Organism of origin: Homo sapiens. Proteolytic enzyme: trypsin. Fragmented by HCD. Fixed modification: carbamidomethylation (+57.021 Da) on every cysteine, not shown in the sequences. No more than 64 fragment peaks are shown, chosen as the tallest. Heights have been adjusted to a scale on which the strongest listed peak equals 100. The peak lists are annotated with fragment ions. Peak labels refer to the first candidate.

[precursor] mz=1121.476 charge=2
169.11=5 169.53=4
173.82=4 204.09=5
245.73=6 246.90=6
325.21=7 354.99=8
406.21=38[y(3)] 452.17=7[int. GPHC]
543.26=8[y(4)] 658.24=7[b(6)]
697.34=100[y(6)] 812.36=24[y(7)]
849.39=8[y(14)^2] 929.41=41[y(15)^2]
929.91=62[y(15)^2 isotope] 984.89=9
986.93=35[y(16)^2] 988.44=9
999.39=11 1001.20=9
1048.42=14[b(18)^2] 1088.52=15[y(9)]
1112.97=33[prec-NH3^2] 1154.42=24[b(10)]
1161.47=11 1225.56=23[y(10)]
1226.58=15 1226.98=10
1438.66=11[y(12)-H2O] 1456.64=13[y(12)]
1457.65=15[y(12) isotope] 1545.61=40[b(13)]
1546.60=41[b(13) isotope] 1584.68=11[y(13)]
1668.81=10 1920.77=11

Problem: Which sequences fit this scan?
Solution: {"GPDN(deam)CIQCAHYIDGPHCVK": "confident, 99%"}